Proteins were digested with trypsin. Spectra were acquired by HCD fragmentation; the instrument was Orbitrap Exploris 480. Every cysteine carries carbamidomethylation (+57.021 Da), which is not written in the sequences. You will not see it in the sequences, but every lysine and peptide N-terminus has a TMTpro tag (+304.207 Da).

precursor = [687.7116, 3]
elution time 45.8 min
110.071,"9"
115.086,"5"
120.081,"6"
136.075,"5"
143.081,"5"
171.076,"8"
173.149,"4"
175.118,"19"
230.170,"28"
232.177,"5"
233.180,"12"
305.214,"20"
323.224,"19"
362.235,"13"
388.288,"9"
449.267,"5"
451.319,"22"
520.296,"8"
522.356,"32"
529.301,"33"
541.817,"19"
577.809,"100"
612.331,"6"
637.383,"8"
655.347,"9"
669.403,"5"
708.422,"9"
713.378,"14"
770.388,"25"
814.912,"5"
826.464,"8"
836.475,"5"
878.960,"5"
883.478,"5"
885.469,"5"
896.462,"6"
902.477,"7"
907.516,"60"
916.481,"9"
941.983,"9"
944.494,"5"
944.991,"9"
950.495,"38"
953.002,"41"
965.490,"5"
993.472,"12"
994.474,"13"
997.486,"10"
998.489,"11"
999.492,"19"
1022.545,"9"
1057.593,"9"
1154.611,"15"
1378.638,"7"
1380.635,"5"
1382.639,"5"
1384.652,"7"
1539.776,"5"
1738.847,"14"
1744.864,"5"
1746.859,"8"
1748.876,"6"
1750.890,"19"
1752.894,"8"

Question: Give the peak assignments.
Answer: b8++ (577.809), y6+ (907.516), y2+ (522.356), b12++ (770.388), y1+ (451.319), cleaved tag (305.214), b8+ (1154.611), b4+ (713.378), b1+ (362.235), y7+ (1022.545), y4+ (708.422), b5+ (826.464), b7++ (520.296), y3+ (637.383), b3+ (612.331), imm(Y) (136.075), b2+ (449.267), y5+ (836.475), b6+ (883.478), b12+ (1539.776)

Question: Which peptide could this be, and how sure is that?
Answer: GSYTIGRDAQADAK, high

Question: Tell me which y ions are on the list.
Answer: y1, y2, y3, y4, y5, y6 and y7.

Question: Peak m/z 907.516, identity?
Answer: Peak at m/z 907.516, assigned y6+: the last 6 residues (AQADAK), charge 1+.

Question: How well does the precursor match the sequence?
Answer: Theory gives m/z 687.7122; the error is then -0.9 ppm.

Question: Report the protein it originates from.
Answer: BTB/POZ domain-containing protein KCTD12 (KCTD12, Q96CX2), residues 216 to 229.